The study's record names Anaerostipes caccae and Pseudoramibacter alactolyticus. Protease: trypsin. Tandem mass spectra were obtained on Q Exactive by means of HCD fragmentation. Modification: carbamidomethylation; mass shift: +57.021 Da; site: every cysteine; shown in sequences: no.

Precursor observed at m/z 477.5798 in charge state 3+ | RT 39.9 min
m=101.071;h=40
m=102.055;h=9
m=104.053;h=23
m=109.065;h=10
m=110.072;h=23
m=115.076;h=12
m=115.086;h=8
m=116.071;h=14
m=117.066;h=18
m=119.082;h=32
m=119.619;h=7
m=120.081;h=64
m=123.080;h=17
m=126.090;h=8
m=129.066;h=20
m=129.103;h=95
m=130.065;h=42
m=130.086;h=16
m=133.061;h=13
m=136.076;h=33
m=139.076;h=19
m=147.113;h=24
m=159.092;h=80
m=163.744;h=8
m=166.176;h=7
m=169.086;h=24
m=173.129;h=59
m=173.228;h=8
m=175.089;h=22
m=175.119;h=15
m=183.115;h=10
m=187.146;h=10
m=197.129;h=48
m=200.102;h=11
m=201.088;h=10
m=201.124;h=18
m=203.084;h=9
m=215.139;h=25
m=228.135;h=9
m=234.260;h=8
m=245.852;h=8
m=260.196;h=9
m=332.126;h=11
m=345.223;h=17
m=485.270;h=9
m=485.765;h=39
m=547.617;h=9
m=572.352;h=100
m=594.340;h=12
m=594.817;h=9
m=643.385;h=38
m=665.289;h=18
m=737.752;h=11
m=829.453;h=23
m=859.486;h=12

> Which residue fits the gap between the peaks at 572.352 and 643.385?
A residue mass of 71.037, that of alanine (A), matches the observed gap of 71.033.

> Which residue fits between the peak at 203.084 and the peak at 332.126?
The separation is 129.042, consistent with glutamate (E) at residue mass 129.043.

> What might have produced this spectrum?
1. MAEAAQWAGAVGIR | firm, 99%

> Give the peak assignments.
572.35 is y6; 159.09 is imm W; 101.07 is imm Q; 643.39 is y7; 104.05 is imm M; 175.09 is a2; 345.22 is y3; 175.12 is y1; 332.13 is b3; 200.10 is int(AGA); 102.06 is imm E; 203.08 is b2; 228.14 is int(GAV)

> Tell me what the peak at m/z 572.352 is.
Peak at m/z 572.352, assigned y6: the last 6 residues (GAVGIR), charge 1+.

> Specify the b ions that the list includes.
b2 and b3.

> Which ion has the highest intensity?
The signal at m/z 572.352 is annotated y6: the last 6 residues (GAVGIR), charge 1+.

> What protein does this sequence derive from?
N-acylglucosamine-6-phosphate 2-epimerase (ANACAC_01612, B0MDG9, Anaerostipes caccae), residues 73 to 86.